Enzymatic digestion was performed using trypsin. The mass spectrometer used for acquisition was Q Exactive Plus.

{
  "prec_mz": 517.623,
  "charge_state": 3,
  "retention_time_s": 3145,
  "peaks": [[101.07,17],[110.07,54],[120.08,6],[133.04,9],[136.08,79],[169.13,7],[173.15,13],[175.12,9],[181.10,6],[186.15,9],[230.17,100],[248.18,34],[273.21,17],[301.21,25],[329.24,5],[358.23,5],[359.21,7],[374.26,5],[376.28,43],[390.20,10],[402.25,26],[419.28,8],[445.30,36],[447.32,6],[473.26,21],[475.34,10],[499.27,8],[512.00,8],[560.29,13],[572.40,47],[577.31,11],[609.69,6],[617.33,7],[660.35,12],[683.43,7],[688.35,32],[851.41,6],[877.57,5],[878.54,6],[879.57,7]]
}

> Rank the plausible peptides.
(tmt)-ENSQYQPVK(tmt)
Confidence in the match: 99%

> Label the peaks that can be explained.
intact tag (230.17), imm. Y (136.08), y3 (572.40), y1 (376.28), b4 (688.35), b2 (473.26), imm. Q (101.07), b3 (560.29), a4 (660.35), y2 (475.34), b1 (359.21), y4-NH3 (683.43), b5 (851.41)

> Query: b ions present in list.
b1, b2, b3, b4 and b5.

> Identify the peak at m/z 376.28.
m/z 376.28: y1, the last residue (K), charge 1+.

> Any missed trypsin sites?
None.

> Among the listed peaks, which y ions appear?
y1, y2 and y3.